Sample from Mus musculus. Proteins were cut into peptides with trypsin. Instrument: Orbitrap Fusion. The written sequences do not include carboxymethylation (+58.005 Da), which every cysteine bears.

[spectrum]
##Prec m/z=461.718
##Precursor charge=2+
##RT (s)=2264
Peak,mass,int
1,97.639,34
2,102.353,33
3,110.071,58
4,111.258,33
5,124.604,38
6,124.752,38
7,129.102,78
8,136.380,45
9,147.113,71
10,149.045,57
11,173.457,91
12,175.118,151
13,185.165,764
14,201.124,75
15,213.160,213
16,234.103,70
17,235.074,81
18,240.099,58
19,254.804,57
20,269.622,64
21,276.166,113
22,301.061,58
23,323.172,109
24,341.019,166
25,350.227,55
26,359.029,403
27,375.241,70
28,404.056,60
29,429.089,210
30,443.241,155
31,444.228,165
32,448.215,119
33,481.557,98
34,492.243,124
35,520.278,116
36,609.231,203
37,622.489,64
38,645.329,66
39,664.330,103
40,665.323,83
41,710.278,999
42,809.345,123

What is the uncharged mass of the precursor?
921.421 Da [(m/z − 1.00728) × 2].

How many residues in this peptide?
Residues: 8.

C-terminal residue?
That is arginine (R).

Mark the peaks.
175.12 y1, 448.22 y4, 609.23 y5, 710.28 y6, 809.35 y7, 213.16 b2, 185.17 a2, 201.12 internal VT

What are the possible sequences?
1) IVTCGTDR (confidence 98%)

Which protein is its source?
Actin-related protein 2/3 complex subunit 1B (Arpc1b, Q9WV32), residues 67 to 74.

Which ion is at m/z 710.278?
Identity of m/z 710.278: y6 - the last 6 residues (TCGTDR), charge 1+.

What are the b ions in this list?
b2.

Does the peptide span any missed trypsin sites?
Count: 0.